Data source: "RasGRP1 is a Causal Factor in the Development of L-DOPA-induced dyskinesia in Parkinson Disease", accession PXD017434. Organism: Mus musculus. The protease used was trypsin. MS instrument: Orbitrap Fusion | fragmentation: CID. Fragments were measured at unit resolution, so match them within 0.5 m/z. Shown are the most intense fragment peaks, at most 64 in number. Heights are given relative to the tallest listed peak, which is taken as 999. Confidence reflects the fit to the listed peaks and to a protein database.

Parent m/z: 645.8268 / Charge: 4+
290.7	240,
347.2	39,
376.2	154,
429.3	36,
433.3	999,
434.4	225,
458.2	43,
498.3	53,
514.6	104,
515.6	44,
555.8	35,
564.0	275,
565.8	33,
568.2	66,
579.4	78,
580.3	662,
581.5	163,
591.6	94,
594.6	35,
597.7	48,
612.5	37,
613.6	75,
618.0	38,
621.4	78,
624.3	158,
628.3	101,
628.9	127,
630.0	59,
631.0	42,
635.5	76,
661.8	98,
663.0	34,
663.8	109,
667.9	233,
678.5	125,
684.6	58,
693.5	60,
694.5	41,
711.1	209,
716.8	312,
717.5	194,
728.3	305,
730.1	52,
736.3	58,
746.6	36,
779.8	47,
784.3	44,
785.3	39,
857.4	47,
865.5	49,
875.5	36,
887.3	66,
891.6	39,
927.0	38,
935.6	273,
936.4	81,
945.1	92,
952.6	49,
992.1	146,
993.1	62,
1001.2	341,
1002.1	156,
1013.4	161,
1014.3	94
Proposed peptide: [+229.1629]-ATLSDS[+79.9663]EIETNSATSAIFGK[+229.1629]
ID confidence: 70%
Other contenders: [+229.1629]-ATLS[+79.9663]DSEIETNSATSAIFGK[+229.1629] (20%)
Protein: MAP kinase-activating death domain protein (Madd, Q80U28) | Residues: 1234-1253 | Neutral mass: 2579.278 Da
Annotated peaks (best match):
* 290.7 = y3++
* 347.2 = y4++
* 376.2 = y1
* 433.3 = y2
* 434.4 = y2 M+1
* 555.8 = y9++
* 580.3 = y3
* 581.5 = y3 M+1
* 628.3 = b9++
* 663.8 = y11++
* 693.5 = y4
* 717.5 = b5
* 728.3 = y12++
* 865.5 = b14++
* 952.6 = y7
* 992.1 = b17-H2O++
* 1001.2 = b17++
* 1013.4 = b7
* 1014.3 = b7 M+1